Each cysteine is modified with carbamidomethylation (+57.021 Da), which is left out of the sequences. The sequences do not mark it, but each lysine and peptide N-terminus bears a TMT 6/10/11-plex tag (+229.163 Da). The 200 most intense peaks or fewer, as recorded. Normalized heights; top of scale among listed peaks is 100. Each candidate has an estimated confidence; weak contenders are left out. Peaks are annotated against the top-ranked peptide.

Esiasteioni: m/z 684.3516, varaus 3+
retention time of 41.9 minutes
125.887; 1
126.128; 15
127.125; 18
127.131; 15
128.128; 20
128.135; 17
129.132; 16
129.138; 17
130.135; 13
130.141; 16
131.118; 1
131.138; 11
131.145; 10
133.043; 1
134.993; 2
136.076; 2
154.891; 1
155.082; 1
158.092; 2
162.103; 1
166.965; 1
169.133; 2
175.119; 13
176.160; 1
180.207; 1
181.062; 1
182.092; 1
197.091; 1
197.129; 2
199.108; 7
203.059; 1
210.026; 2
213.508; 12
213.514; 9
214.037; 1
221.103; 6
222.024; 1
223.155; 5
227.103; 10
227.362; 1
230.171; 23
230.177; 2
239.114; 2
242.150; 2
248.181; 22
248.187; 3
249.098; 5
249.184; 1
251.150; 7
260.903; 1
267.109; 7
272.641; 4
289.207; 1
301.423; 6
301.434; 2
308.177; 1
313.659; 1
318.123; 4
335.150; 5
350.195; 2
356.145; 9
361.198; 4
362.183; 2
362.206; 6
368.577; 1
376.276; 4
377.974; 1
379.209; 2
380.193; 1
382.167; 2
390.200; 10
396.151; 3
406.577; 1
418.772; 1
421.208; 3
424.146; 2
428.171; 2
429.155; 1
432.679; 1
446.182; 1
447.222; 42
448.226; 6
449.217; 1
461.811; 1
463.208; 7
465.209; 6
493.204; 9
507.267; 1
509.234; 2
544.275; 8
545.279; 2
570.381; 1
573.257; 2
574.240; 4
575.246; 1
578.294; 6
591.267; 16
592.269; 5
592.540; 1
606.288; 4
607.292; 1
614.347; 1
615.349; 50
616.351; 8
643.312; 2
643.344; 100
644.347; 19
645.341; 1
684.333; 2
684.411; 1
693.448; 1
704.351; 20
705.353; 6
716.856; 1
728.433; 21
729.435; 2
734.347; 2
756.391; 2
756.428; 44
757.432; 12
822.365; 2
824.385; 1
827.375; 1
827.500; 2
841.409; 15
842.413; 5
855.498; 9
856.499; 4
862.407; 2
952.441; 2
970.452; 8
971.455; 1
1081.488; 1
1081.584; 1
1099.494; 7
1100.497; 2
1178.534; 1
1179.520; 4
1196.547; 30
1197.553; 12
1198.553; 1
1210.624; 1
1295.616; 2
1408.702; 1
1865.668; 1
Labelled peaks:
175.119  y1 +R
335.150  y2 +C
463.208  y3 +Q
591.267  y4 +Q
704.351  y5 +L
841.409  y6 +H
421.208  y6++
970.452  y7 +E
1099.494  y8 +E
1196.547  y9 +P
1295.616  y10 +V
1408.702  y11 +I
390.200  b1 +C
447.222  b2 +G
544.275  b3 +P
643.344  b4 +V
756.428  b5 +I
855.498  b6 +V
1081.584  b8 +PE
1210.624  b9 +E
158.092  y1-NH3
318.123  y2-NH3
446.182  y3-NH3
573.257  y4-H2O
574.240  y4-NH3
824.385  y6-NH3
952.441  y7-H2O
1081.488  y8-H2O
1178.534  y9-H2O
1179.520  y9-NH3
362.206  a1
615.349  a4
728.433  a5
827.500  a6
155.082  internal-GP
169.133  internal-PV-CO
197.129  internal-PV
199.108  internal-PE-CO
223.155  internal-HL-CO
227.103  internal-PE
239.114  internal-EH-CO
242.150  internal-LQ
249.098  internal-EH-H2O
251.150  internal-HL
267.109  internal-EH
356.145  internal-PEE
362.183  internal-EHL-H2O
379.209  internal-HLQ
380.193  internal-EHL
396.151  internal-EEH
493.204  internal-PEEH
507.267  internal-HLQQ
509.234  internal-EEHL
606.288  internal-PEEHL
734.347  internal-PEEHLQ
133.043  imm(C(cam))
230.171  intact tag
126.128  reporter
127.125  reporter
127.131  reporter
128.128  reporter
128.135  reporter
129.132  reporter
129.138  reporter
130.135  reporter
130.141  reporter
131.138  reporter
131.145  reporter
448.226  b2 isotope
545.279  b3 isotope
575.246  y4-NH3 isotope
592.269  y4 isotope
607.292  internal-PEEHL isotope
616.351  a4 isotope
644.347  b4 isotope
705.353  y5 isotope
729.435  a5 isotope
757.432  b5 isotope
842.413  y6 isotope
856.499  b6 isotope
971.455  y7 isotope
1100.497  y8 isotope
1197.553  y9 isotope
1198.553  y9 2nd isotope
Proposed peptide: CGPVIVPEEHLQQCR, 99%
PTMs: only the fixed ones
Theoretical neutral mass: 2050.0291 Da
Mass error: +1.9 ppm
Matched intensity: 85%
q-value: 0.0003
From protein: Leishmanolysin-like peptidase (Lmln, Q8BMN4)
Location: 161-175
Protein's organism: Mus musculus
Observed mass: 2050.033 Da

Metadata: The origin of the sample is Mus musculus. Digest: trypsin. Measured on Q Exactive HF (HCD).